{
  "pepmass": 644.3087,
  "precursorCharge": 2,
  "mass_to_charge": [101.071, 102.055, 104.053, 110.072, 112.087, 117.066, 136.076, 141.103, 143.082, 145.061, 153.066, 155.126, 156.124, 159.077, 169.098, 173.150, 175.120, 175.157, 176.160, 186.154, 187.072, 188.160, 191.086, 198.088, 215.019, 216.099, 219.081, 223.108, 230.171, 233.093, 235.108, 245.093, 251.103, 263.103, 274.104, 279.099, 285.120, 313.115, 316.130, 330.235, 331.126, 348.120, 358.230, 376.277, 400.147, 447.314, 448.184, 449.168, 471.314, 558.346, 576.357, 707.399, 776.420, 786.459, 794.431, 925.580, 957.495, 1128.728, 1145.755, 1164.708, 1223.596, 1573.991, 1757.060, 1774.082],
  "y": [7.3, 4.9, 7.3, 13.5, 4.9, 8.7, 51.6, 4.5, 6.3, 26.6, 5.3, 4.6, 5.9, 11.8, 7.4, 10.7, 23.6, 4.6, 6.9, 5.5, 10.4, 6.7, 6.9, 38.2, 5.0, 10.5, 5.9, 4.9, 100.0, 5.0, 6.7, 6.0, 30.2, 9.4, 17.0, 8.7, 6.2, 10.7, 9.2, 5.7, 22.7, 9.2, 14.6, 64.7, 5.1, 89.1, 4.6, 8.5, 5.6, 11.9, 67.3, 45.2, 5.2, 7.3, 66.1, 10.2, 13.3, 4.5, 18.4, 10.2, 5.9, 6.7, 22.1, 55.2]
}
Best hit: GSADYSMEAK(tmt)
Confidence: 99%
Other candidates: none
Modifications: a TMT 6/10/11-plex tag on K10 | Chemical formula: C51[13C]4H87N12[15N]O20S | Error: +1.0 ppm | Intensity explained: 69% | Bonds covered: 8 of 9 | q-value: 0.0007 | Protein match: Transducin-like enhancer protein 3 (TLE3, Q04726) | Taxon: Homo sapiens | Observed mass: 1286.603 Da
Peak identities: y1 = 376.277, y2 = 447.314, y3 = 576.357, y4 = 707.399, y5 = 794.431, y6 = 957.495, b2 = 145.061, b3 = 216.099, b4 = 331.126, y3-H2O = 558.346, y5-H2O = 776.420, b3-H2O = 198.088, b4-H2O = 313.115, a2 = 117.066, int(SA) = 159.077, int(AD) = 187.072, int(SM-CO) = 191.086, int(SM) = 219.081, int(YS-CO) = 223.108, int(YS-H2O) = 233.093, int(YS) = 251.103, int(SAD) = 274.104, int(DY) = 279.099, int(SME) = 348.120, Imm-E = 102.055, Imm-M = 104.053, Imm-Y = 136.076, whole tag = 230.171

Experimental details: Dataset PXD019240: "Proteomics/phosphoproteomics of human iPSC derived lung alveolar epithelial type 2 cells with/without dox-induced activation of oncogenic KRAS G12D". organism=Homo sapiens. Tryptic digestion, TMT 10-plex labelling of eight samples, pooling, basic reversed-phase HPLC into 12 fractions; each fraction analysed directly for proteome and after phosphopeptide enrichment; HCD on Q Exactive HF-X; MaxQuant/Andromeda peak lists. The sample: strain: iPSC line with NKX2-1 GFP and SFTPC tdTomato reporters; material: iPSC-derived alveolar epithelial type 2 cells; genotype: doxycycline-inducible KRAS G12D in AAVS1; extract: whole proteome; tmt mix: doxycycline vs vehicle. The sample was digested using trypsin. The peptides were measured on Q Exactive HF-X. Peaks come from MaxQuant's processed lists, in which most multiply charged fragments are given as 1+.